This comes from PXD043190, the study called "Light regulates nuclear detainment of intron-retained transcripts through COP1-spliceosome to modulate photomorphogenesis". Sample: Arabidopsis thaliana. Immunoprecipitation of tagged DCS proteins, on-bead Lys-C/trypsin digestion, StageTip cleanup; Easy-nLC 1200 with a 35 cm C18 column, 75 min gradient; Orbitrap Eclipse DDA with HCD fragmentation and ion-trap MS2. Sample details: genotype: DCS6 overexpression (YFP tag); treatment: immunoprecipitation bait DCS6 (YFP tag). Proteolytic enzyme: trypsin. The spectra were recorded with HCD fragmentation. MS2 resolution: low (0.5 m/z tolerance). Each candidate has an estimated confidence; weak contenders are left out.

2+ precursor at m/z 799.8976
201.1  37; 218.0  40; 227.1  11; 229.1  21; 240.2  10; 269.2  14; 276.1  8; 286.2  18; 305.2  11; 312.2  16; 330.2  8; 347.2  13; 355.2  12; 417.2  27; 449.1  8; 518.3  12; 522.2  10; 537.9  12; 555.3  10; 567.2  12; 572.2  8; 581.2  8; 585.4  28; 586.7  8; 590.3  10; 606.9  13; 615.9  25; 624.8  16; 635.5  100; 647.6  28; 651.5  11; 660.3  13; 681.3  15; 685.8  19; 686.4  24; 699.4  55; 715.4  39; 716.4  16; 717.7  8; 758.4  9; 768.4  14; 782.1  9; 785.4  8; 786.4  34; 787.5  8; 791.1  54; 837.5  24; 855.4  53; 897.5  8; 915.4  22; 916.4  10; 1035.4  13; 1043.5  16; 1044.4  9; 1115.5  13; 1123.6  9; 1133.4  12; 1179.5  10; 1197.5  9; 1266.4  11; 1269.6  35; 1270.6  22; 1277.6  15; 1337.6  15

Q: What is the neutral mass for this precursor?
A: The neutral mass is 1597.781 Da, from (m/z − 1.00728) × 2.

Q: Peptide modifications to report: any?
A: Negative.

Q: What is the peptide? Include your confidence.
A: EVTPEKEAPAAEAEK [0.99]

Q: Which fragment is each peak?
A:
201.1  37 [a2]; 218.0  40 [unassigned]; 227.1  11 [unassigned]; 229.1  21 [b2]; 240.2  10 [unassigned]; 269.2  14 [unassigned]; 276.1  8 [y2]; 286.2  18 [unassigned]; 305.2  11 [unassigned]; 312.2  16 [b3-H2O]; 330.2  8 [unassigned]; 347.2  13 [y3]; 355.2  12 [unassigned]; 417.2  27 [unassigned]; 449.1  8 [y9-H2O^2]; 518.3  12 [unassigned]; 522.2  10 [y10^2]; 537.9  12 [unassigned]; 555.3  10 [unassigned]; 567.2  12 [unassigned]; 572.2  8 [unassigned]; 581.2  8 [unassigned]; 585.4  28 [unassigned]; 586.7  8 [y11^2]; 590.3  10 [unassigned]; 606.9  13 [unassigned]; 615.9  25 [unassigned]; 624.8  16 [unassigned]; 635.5  100 [y12^2]; 647.6  28 [unassigned]; 651.5  11 [unassigned]; 660.3  13 [unassigned]; 681.3  15 [unassigned]; 685.8  19 [y13^2]; 686.4  24 [unassigned]; 699.4  55 [unassigned]; 715.4  39 [y7]; 716.4  16 [y7 iso1]; 717.7  8 [unassigned]; 758.4  9 [unassigned]; 768.4  14 [y8-H2O]; 782.1  9 [unassigned]; 785.4  8 [a7]; 786.4  34 [y8]; 787.5  8 [y8 iso1]; 791.1  54 [precursor-H2O^2]; 837.5  24 [unassigned]; 855.4  53 [unassigned]; 897.5  8 [y9-H2O]; 915.4  22 [y9]; 916.4  10 [y9 iso1]; 1035.4  13 [b10-NH3]; 1043.5  16 [y10]; 1044.4  9 [y10 iso1]; 1115.5  13 [unassigned]; 1123.6  9 [b11]; 1133.4  12 [unassigned]; 1179.5  10 [unassigned]; 1197.5  9 [unassigned]; 1266.4  11 [unassigned]; 1269.6  35 [y12]; 1270.6  22 [y12 iso1]; 1277.6  15 [unassigned]; 1337.6  15 [unassigned]